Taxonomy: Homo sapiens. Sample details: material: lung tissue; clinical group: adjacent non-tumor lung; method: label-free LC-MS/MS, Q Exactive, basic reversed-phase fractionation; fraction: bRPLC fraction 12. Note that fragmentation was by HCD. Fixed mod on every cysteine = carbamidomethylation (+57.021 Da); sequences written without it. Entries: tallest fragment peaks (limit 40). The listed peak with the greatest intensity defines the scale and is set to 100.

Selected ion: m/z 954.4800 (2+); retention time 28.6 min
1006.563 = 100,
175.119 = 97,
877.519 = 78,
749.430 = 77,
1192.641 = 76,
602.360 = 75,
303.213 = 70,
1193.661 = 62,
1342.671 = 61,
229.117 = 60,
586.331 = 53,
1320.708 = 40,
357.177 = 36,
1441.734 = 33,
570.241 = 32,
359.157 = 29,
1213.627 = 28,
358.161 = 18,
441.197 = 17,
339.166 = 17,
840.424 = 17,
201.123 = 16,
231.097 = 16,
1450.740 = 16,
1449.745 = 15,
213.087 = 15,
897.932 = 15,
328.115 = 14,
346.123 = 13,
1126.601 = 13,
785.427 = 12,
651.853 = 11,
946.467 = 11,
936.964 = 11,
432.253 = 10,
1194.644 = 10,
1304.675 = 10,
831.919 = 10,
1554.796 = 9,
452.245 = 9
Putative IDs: {"LDETEQWEKFGLEKR": 0.99}
Mods: none; Formula: C85H130N22O28; Calculated monoisotopic mass: 1906.9425 Da; Mass error: +1.5 ppm; Share of listed intensity explained: 72%; Source protein: Complement C3 (C3, P01024); Protein's organism: Homo sapiens
Interpreted peaks: 1006.563 is y8; 175.119 is y1; 877.519 is y7; 749.430 is y6; 1192.641 is y9; 602.360 is y5; 303.213 is y2; 229.117 is b2; 1320.708 is y10; 570.241 is b5-H2O; 359.157 is int. TEQ; 358.161 is b3; 441.197 is b4-H2O; 840.424 is y13++; 201.123 is a2; 231.097 is int. ET; 1450.740 is y11 iso1; 1449.745 is y11; 213.087 is int. ET-H2O; 897.932 is y14++; 328.115 is int. DET-H2O; 346.123 is int. DET; 651.853 is y10-H2O++; 432.253 is y3; 831.919 is y13-NH3++